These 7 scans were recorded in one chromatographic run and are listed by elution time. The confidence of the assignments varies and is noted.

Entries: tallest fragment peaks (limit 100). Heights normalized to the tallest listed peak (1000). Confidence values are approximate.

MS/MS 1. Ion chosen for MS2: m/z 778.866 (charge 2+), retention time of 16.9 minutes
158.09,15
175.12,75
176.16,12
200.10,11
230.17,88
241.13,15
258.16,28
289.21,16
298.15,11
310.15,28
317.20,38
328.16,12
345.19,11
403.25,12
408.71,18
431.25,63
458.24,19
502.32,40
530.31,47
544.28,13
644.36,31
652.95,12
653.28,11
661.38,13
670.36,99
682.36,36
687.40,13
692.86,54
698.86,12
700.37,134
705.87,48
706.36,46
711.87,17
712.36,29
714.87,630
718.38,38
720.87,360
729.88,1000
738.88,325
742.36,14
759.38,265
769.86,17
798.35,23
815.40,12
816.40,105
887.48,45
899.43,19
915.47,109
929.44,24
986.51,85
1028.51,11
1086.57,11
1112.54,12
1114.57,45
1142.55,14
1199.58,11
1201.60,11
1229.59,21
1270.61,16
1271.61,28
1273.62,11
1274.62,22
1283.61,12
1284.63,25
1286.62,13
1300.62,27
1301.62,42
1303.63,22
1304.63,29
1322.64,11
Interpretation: (tmt)-SNVNDGVAQST(ph)R 95%
Matched intensity: 53%; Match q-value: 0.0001
Peak annotations: 158.09 y1-NH3 | 175.12 y1 | 200.10 internal AQ | 230.17 whole tag | 258.16 y2-H3PO4 | 289.21 a1 | 317.20 b1 | 328.16 internal NVN | 345.19 y3-H3PO4 | 403.25 a2 | 431.25 b2 | 502.32 a3 | 530.31 b3 | 544.28 y5-H3PO4 | 644.36 b4 | 700.37 y7-H3PO4 | 729.88 precursor-H3PO4^2 | 742.36 b5-NH3 | 759.38 b5 | 769.86 precursor-H2O^2 | 798.35 y7 | 815.40 y8-H3PO4 | 816.40 b6 | 887.48 a7 | 915.47 b7 | 929.44 y9-H3PO4 | 986.51 b8 | 1028.51 y10-H3PO4 | 1086.57 a9 | 1114.57 b9 | 1142.55 y11-H3PO4 | 1201.60 b10 | 1284.63 b11-H3PO4

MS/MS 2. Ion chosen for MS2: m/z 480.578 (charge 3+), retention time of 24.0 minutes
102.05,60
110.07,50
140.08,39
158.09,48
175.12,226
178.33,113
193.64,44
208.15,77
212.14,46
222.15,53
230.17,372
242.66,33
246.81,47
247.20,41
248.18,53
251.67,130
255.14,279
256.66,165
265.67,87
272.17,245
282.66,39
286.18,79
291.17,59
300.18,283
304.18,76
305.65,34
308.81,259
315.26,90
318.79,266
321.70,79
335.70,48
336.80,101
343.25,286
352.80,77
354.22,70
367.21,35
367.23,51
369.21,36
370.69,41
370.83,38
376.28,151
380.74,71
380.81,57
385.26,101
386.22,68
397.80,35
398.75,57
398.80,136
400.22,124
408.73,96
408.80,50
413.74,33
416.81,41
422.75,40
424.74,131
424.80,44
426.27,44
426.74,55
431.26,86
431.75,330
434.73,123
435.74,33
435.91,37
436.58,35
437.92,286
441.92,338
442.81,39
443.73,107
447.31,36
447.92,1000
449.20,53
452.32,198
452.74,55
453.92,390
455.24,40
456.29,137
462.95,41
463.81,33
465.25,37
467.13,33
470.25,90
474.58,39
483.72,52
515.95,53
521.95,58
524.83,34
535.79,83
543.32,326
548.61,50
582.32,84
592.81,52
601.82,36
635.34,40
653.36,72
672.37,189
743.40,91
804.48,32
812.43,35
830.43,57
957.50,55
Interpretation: (tmt)-RGS(ph)SAESALPR 95%; or (tmt)-RGSS(ph)AESALPR 5%
The fragments leave the site open.
Matched intensity: 41%; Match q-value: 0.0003
Peak annotations (best match): 102.05 Imm-E | 158.09 y1-NH3 | 175.12 y1 | 193.64 b1^2 | 222.15 b2^2 | 230.17 whole tag | 255.14 y2-NH3 | 256.66 b3-H3PO4^2 | 272.17 y2 | 300.18 b4-H3PO4^2 | 305.65 b3^2 | 335.70 b5-H3PO4^2 | 369.21 internal SALP | 385.26 y3 | 400.22 b6-H3PO4^2 | 426.27 b2-NH3 | 443.73 b7-H3PO4^2 | 447.92 precursor-H3PO4^3 | 449.20 b6^2 | 456.29 y4 | 474.58 precursor-H2O^3 | 483.72 b7-H2O^2 | 535.79 b9-H3PO4^2 | 543.32 y5 | 672.37 y6 | 743.40 y7 | 812.43 y8-H2O | 830.43 y8 | 957.50 b8-H3PO4

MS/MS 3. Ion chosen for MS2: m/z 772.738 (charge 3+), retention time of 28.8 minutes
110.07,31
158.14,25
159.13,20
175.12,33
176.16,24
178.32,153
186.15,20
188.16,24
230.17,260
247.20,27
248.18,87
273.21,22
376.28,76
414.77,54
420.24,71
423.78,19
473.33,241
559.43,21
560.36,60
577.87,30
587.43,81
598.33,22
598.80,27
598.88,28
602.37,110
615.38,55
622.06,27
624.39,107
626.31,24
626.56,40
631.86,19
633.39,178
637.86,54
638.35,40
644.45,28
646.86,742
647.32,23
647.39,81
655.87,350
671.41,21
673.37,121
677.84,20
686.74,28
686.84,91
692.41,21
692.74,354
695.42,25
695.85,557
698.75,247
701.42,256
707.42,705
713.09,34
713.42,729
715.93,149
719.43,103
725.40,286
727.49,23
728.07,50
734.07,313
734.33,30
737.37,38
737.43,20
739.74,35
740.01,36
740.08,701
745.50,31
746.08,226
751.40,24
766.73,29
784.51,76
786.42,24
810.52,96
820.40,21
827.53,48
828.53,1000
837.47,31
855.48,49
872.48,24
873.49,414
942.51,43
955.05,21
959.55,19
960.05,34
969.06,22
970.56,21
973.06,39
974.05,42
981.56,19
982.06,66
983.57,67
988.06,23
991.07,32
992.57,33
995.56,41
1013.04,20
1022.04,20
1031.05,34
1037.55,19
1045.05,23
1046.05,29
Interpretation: (tmt)-K(tmt)GTT(ph)PPRS(ph)PESSPK(tmt) 99%
Matched intensity: 44%; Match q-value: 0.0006
Peak annotations: 230.17 whole tag | 376.28 y1 | 414.77 b4-H3PO4^2 | 473.33 y2 | 559.43 a1 | 560.36 y3 | 587.43 b1 | 598.33 y9-H3PO4^2 | 598.80 y8^2 | 644.45 b2 | 646.86 y10-H3PO4^2 | 647.32 y9^2 | 647.39 y4 | 673.37 b8-H3PO4^2 | 686.84 y10-H2O^2 | 695.85 y10^2 | 727.49 b3-H2O | 737.37 y11-H3PO4^2 | 740.08 precursor-H3PO4^3 | 745.50 b3 | 766.73 precursor-H2O^3 | 786.42 b10-H3PO4^2 | 828.53 b4-H3PO4 | 855.48 y6-H2O | 873.49 y6 | 942.51 y7-H3PO4

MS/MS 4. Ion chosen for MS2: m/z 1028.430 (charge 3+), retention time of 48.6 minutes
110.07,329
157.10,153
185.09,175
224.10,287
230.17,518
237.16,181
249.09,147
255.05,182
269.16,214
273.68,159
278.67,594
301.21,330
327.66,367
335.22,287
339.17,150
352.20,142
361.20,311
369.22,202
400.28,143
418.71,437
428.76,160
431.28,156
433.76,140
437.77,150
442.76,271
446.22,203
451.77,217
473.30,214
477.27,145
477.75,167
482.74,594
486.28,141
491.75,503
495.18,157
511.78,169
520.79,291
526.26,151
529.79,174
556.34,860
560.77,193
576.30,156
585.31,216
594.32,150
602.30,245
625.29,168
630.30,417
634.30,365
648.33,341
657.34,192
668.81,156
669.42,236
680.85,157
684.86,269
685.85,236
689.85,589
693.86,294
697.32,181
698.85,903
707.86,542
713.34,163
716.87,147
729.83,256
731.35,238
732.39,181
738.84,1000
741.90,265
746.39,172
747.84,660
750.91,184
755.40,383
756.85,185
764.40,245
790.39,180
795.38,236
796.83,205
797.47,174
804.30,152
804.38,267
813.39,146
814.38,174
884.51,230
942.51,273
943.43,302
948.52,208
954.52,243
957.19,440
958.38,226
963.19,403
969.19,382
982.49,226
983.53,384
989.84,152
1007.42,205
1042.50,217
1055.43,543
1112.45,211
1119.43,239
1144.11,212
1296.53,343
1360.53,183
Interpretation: (tmt)-SRT(ph)LSQSSESGT(ph)LPSGPPGHTM(ox)EVSC(mmts) 35%; or (tmt)-SRT(ph)LSQSSES(ph)GTLPSGPPGHTM(ox)EVSC(mmts) 25%; or (tmt)-SRT(ph)LSQSS(ph)ESGTLPSGPPGHTM(ox)EVSC(mmts) 10%; or (tmt)-SRT(ph)LSQS(ph)SESGTLPSGPPGHTM(ox)EVSC(mmts) 5%
The fragments leave the site open.
Peak annotations (best match): 110.07 Imm-H | 230.17 whole tag | 237.16 b2^2 | 255.05 y2 | 278.67 b3-H3PO4^2 | 327.66 b3^2 | 335.22 b4-H3PO4^2 | 339.17 internal PSGP | 418.71 b5-H2O^2 | 442.76 b6-H3PO4^2 | 473.30 b2 | 482.74 b6-H2O^2 | 486.28 b7-H3PO4^2 | 491.75 b6^2 | 526.26 b7-H2O^2 | 529.79 b8-H3PO4^2 | 556.34 b3-H3PO4 | 594.32 b9-H3PO4^2 | 634.30 b9-H2O^2 | 669.42 b4-H3PO4 | 756.85 b12-H3PO4^2 | 796.83 b12-H2O^2 | 804.30 y7-CH4SO | 813.39 b13-H3PO4^2 | 884.51 b6-H3PO4 | 958.38 y9-CH4SO | 982.49 b6 | 1055.43 y10-CH4SO | 1112.45 y11-CH4SO | 1119.43 y10 | 1296.53 y13-CH4SO | 1360.53 y13

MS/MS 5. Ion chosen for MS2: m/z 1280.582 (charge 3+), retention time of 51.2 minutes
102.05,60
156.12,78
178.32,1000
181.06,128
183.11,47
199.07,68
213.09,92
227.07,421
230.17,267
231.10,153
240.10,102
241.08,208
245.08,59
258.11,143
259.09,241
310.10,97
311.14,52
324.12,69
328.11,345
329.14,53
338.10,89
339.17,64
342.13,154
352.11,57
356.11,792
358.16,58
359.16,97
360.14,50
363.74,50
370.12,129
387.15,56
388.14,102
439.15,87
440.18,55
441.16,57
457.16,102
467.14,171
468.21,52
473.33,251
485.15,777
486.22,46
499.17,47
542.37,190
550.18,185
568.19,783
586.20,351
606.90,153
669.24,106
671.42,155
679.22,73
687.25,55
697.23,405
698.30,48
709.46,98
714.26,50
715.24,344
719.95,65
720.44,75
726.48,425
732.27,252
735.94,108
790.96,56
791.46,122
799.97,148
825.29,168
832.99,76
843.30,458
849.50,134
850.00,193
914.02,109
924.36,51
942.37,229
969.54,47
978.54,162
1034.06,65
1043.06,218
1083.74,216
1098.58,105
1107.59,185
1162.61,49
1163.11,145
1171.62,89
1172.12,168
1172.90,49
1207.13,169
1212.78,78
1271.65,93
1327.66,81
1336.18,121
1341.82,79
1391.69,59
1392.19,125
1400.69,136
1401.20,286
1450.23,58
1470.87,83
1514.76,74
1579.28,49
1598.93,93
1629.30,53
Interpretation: (ac)-S(ph)DEETEQVEEEAQEEEEVQEEEK(tmt)PRPK(tmt) 98%
Matched intensity: 67%; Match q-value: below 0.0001
Peak annotations: 102.05 Imm-E | 213.09 internal ET-H2O | 227.07 b2-H3PO4 | 230.17 whole tag | 231.10 internal ET | 240.10 internal EQ-H2O | 241.08 internal EE-H2O | 245.08 internal DE | 258.11 internal EQ | 259.09 internal EE | 311.14 internal EAQ-H2O | 329.14 internal EAQ | 342.13 internal EET-H2O | 356.11 b3-H3PO4 | 358.16 internal VEE | 359.16 internal TEQ | 360.14 internal EET | 363.74 y4^2 | 370.12 internal EEE-H2O | 387.15 internal QEE | 388.14 internal EEE | 473.33 y2 | 485.15 b4-H3PO4 | 486.22 internal EQVE | 542.37 y5^2 | 586.20 b5-H3PO4 | 606.90 y6^2 | 671.42 y7^2 | 709.46 y4-NH3 | 715.24 b6-H3PO4 | 726.48 y4 | 735.94 y8^2 | 790.96 y9-H2O^2 | 791.46 y9-NH3^2 | 799.97 y9^2 | 843.30 b7-H3PO4 | 849.50 y10^2 | 850.00 y10^2 isotope | 914.02 y11^2 | 942.37 b8-H3PO4 | 969.54 y12-H2O^2 | 978.54 y12^2 | 1034.06 y13-H2O^2 | 1043.06 y13^2 | 1083.74 y5 | 1098.58 y14-H2O^2 | 1107.59 y14^2 | 1162.61 y15-H2O^2 | 1163.11 y15-NH3^2 | 1171.62 y15^2 | 1172.12 y15^2 isotope | 1207.13 y16^2 | 1212.78 y6 | 1271.65 y17^2 | 1327.66 y18-NH3^2 | 1336.18 y18^2 | 1341.82 y7 | 1391.69 y19-H2O^2 | 1392.19 y19-NH3^2 | 1400.69 y19^2 | 1401.20 y19^2 isotope | 1450.23 y20^2 | 1470.87 y8 | 1598.93 y9 | 1629.30 y23^2

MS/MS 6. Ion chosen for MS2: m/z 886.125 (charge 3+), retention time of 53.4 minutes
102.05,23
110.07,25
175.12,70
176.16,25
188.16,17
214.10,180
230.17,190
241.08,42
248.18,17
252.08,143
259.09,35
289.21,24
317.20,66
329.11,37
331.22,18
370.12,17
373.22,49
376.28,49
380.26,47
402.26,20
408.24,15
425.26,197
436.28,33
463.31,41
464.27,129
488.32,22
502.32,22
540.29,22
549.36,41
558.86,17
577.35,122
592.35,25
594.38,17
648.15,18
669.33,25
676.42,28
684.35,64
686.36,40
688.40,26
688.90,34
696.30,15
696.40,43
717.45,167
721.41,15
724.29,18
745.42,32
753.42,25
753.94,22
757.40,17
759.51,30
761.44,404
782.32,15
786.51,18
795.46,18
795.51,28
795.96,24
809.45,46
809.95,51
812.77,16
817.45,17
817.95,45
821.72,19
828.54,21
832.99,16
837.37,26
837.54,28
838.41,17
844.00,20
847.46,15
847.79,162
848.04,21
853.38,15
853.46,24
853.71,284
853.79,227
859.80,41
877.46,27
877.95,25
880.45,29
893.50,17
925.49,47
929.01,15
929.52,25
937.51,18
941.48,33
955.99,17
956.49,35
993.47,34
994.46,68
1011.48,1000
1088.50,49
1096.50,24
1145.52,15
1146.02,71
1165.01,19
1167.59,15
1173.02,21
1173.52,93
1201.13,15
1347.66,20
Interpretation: (tmt)-TAK(tmt)PFLGSMNQPAAPFS(ph)PTR 90%
Matched intensity: 11%; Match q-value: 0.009
Peak annotations: 175.12 y1 | 230.17 whole tag | 331.22 b1 | 373.22 y3 | 380.26 b3^2 | 402.26 b2 | 502.32 b5^2 | 558.86 b6^2 | 686.36 y6-H3PO4 | 757.40 y7-H3PO4 | 759.51 b3 | 853.46 precursor-H3PO4^3 | 880.45 precursor-NH3^3 | 925.49 y9-H3PO4 | 1167.59 y11-H3PO4

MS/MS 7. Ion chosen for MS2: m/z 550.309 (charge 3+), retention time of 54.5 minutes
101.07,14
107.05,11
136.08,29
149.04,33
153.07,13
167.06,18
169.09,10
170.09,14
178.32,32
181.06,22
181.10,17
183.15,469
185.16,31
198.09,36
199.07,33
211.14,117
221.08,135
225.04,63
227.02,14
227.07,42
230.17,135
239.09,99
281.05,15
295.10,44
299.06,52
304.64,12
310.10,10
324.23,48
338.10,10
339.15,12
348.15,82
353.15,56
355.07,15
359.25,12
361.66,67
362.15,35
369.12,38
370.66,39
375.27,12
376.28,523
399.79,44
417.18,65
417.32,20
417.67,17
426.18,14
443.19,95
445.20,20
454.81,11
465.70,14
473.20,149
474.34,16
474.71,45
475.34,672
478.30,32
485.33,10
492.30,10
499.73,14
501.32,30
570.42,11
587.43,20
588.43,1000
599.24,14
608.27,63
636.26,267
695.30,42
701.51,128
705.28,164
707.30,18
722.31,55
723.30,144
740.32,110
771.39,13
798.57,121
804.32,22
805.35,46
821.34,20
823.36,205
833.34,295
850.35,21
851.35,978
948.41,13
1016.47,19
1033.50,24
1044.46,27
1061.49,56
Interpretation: (tmt)-Y(ph)YSQPILVK(tmt) 98%
Matched intensity: 75%; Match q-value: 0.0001
Peak annotations: 101.07 Imm-Q | 136.08 Imm-Y | 183.15 internal PI-CO | 211.14 internal PI | 230.17 whole tag | 324.23 internal PIL | 359.25 y1-NH3 | 376.28 y1 | 399.79 y5^2 | 445.20 a1 | 473.20 b1 | 475.34 y2 | 570.42 y3-H2O | 588.43 y3 | 608.27 a2 | 636.26 b2 | 695.30 a3 | 701.51 y4 | 705.28 b3-H2O | 723.30 b3 | 798.57 y5 | 823.36 a4 | 833.34 b4-H2O | 851.35 b4 | 948.41 b5 | 1033.50 a6 | 1044.46 b6-NH3 | 1061.49 b6

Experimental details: The sample material stems from Mus musculus. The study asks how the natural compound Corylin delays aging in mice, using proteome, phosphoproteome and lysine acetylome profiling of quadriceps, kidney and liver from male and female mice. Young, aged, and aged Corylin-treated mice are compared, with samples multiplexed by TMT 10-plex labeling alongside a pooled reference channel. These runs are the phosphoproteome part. Protein cleavage by trypsin. Instrument used: Orbitrap Fusion Lumos.